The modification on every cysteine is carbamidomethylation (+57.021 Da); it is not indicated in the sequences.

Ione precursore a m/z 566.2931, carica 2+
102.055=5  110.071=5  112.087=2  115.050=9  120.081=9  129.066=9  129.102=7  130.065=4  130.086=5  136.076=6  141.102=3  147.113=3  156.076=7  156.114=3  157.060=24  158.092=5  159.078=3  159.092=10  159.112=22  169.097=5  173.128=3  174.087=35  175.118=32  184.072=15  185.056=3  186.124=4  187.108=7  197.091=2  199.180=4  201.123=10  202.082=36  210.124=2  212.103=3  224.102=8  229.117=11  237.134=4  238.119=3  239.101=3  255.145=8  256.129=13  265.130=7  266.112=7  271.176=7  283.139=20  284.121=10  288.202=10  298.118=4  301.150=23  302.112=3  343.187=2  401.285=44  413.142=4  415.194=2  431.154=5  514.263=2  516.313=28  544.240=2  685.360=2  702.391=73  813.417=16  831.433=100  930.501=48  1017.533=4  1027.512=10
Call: NSVEWDLLR
Confidence in the match: almost certain
Mods: none
From protein: Multifunctional fusion protein (DASC09_034610, A0AAV5QNI9)
Position in protein: 103-111
Neutral mass: 1130.572 Da
Peak assignments: 102.055 is imm(E), 112.087 is imm(R-NH3), 158.092 is y1-NH3, 159.092 is imm(W), 159.112 is internal-SV-CO, 169.097 is internal-SV-H2O, 174.087 is a2, 175.118 is y1, 184.072 is b2-H2O, 185.056 is b2-NH3, 187.108 is internal-SV, 201.123 is internal-VE-CO, 202.082 is b2, 229.117 is internal-VE, 271.176 is y2-NH3, 283.139 is b3-H2O, 284.121 is b3-NH3, 288.202 is y2, 301.150 is b3, 302.112 is internal-WD, 343.187 is y5-NH3^2, 401.285 is y3, 413.142 is internal-EWD-H2O, 415.194 is internal-VEW, 431.154 is internal-EWD, 516.313 is y4, 544.240 is internal-EWDL, 685.360 is y5-NH3, 702.391 is y5, 813.417 is y6-H2O, 831.433 is y6, 930.501 is y7, 1017.533 is y8

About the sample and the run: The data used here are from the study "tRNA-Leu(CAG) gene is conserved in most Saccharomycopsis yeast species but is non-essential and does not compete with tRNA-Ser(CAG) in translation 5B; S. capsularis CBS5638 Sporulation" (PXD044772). Organism of origin: Saccharomycopsis capsularis. The study asks whether the conserved tRNA-Leu(CAG) gene in Saccharomycopsis yeasts causes CUG codons to be read as leucine as well as serine, especially during meiosis and sporulation. This dataset holds label-free proteomics of sporulating Saccharomycopsis capsularis CBS5638 cultures, processed either as column-fractionated peptides or as whole cell lysates. The aim is to detect which amino acid is found at CUG codon sites. Sample conditions: strain: CBS5638; material: cells; treatment: sporulation; time: 24 days; medium: YM agar. Protease: trypsin. Data were collected on Q Exactive. These are deconvoluted peaks, so an ion of higher charge, the precursor included, can appear at its 1+ m/z.